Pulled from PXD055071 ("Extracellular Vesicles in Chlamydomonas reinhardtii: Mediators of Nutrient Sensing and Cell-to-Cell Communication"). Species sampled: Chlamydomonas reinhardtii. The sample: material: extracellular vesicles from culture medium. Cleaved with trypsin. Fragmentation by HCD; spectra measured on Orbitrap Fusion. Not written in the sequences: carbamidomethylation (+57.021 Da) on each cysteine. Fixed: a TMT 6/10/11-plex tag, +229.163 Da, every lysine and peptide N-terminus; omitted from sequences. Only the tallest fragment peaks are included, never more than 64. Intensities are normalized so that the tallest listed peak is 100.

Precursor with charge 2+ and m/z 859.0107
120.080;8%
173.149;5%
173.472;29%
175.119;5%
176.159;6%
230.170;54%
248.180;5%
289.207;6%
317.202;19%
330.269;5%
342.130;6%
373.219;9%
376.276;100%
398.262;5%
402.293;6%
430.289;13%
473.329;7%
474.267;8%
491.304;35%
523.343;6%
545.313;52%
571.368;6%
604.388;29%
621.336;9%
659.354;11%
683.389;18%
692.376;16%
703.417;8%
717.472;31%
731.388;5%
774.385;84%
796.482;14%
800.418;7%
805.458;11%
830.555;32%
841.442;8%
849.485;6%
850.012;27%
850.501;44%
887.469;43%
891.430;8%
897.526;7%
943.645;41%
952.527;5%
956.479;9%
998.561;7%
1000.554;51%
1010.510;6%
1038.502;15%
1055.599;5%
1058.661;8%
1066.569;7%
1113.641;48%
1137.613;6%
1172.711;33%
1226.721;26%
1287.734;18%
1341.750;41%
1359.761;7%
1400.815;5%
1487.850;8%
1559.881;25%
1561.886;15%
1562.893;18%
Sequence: SIDNDILLIDK (0.80); or SIDNDILIIDK (0.20)
The sequence fits with Ile and with Leu.
Marked peaks under the best match:
230.170: cleaved tag
289.207: a1
317.202: b1
376.276: y1
402.293: a2
430.289: b2
491.304: y2
545.313: b3
604.388: y3
659.354: b4
717.472: y4
774.385: b5
830.555: y5
850.012: p-H2O 2+
850.501: p-NH3 2+
887.469: b6
943.645: y6
1000.554: b7
1058.661: y7
1113.641: b8
1172.711: y8
1226.721: b9
1287.734: y9
1341.750: b10
1400.815: y10